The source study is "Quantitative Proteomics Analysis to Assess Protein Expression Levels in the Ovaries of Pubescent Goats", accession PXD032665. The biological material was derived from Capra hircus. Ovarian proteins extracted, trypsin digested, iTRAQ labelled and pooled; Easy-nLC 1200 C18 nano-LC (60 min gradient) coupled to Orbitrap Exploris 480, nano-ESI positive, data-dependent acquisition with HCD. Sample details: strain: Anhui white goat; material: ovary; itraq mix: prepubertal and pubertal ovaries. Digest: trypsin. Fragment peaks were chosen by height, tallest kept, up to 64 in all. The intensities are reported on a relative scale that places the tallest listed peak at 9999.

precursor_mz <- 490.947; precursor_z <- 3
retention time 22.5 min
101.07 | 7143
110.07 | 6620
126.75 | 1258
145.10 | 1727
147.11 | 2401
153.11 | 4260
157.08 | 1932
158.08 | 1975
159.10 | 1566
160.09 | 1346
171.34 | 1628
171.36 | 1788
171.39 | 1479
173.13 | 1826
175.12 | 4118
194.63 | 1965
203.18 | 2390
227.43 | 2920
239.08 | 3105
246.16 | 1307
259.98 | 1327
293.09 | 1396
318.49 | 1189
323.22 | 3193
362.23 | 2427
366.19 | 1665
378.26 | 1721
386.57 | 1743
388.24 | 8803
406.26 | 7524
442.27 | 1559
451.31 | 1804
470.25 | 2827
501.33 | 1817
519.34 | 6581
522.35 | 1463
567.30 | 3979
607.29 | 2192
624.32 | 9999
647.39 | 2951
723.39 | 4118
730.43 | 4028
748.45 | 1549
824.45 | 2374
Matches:
1. [+304.2054]-TLQTVGPSHAR - 0.99
Modified residues: an iTRAQ 8-plex tag on the N-terminus | Monoisotopic mass: 1469.8257 Da | Matched intensity: 54% | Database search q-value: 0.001 | Precursor neutral mass: 1469.819 Da
Identified fragments:
101.07 | 7143 "immonium Q"
110.07 | 6620 "immonium H"
126.75 | 1258 "unknown"
145.10 | 1727 "unknown"
147.11 | 2401 "unknown"
153.11 | 4260 "unknown"
157.08 | 1932 "unknown"
158.08 | 1975 "unknown"
159.10 | 1566 "unknown"
160.09 | 1346 "unknown"
171.34 | 1628 "unknown"
171.36 | 1788 "unknown"
171.39 | 1479 "unknown"
173.13 | 1826 "unknown"
175.12 | 4118 "y1"
194.63 | 1965 "unknown"
203.18 | 2390 "unknown"
227.43 | 2920 "unknown"
239.08 | 3105 "unknown"
246.16 | 1307 "y2"
259.98 | 1327 "unknown"
293.09 | 1396 "unknown"
318.49 | 1189 "unknown"
323.22 | 3193 "unknown"
362.23 | 2427 "unknown"
366.19 | 1665 "y3-NH3"
378.26 | 1721 "a1"
386.57 | 1743 "unknown"
388.24 | 8803 "unknown"
406.26 | 7524 "b1"
442.27 | 1559 "internal LQTV"
451.31 | 1804 "unknown"
470.25 | 2827 "y4"
501.33 | 1817 "b2-H2O"
519.34 | 6581 "b2"
522.35 | 1463 "unknown"
567.30 | 3979 "y5"
607.29 | 2192 "y6-NH3"
624.32 | 9999 "y6"
647.39 | 2951 "unknown"
723.39 | 4118 "y7"
730.43 | 4028 "b4-H2O"
748.45 | 1549 "b4"
824.45 | 2374 "y8"